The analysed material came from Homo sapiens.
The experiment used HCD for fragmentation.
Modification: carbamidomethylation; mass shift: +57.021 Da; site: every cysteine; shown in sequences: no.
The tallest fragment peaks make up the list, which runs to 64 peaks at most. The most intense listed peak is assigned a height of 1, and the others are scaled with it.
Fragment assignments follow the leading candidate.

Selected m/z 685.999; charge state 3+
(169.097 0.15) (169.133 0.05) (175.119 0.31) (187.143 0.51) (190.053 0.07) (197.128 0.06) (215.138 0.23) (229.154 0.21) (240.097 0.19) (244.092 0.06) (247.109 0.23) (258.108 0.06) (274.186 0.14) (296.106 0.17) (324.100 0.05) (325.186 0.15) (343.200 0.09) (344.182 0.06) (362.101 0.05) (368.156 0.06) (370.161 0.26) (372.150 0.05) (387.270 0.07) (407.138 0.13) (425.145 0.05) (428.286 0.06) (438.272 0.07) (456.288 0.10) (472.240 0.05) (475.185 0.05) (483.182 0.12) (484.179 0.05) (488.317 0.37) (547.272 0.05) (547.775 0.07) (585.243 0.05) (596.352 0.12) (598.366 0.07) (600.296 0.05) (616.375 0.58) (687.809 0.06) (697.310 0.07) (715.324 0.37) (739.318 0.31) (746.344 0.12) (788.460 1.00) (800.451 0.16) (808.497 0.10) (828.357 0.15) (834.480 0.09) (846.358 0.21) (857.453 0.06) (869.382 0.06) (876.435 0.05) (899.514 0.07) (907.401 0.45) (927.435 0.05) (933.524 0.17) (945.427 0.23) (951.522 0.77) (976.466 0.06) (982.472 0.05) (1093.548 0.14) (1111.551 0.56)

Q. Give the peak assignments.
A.
175.12: y1
274.19: y2
387.27: y3
488.32: y4
616.38: y5
788.46: y7
951.52: y8
1111.55: y9
215.14: b2
344.18: b3
472.24: b4
600.30: b5
715.32: b6
846.36: b7
945.43: b8
598.37: y5-18
1093.55: y9-18
547.27: y9-18(2+)
197.13: b2-18
697.31: b6-18
828.36: b7-18
187.14: a2
240.10: int(EQ-18)
244.09: int(QD)
258.11: int(EQ)
296.11: int(CY-28)
324.10: int(CY)
372.15: int(QQD)
407.14: int(CYT-18)
425.15: int(CYT)

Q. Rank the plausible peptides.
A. TLEQQDMVCYTAQTLVR
P(correct): 99%

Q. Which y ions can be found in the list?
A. y1, y2, y3, y4, y5, y7, y8 and y9.

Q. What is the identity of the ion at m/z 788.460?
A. m/z 788.460 corresponds to y7, i.e. the last 7 residues (TAQTLVR), charge 1+.

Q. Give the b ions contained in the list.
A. b2, b3, b4, b5, b6, b7 and b8.